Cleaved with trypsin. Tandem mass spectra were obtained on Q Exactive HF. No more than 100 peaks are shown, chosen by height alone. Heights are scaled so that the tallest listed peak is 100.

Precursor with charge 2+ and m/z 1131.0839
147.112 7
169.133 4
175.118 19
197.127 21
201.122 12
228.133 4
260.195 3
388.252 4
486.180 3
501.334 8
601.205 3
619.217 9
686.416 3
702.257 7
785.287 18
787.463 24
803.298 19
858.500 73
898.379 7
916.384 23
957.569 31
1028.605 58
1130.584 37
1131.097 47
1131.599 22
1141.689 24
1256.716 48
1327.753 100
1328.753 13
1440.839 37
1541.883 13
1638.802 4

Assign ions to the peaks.
147.11 y1, 260.20 y2, 388.25 y3, 501.33 y4, 686.42 y6, 787.46 y7, 858.50 y8, 957.57 y9, 1028.61 y10, 1141.69 y11, 1256.72 y12, 1327.75 y13, 1440.84 y14, 1541.88 y15, 619.22 b6, 486.18 b5-H2O, 601.21 b6-H2O, 702.26 b7-H2O, 803.30 b8-H2O, 916.38 b9-H2O, 1328.75 y13 iso1

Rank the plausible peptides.
1. SGETEDTTIADIAVATNALQIK | confident, 99%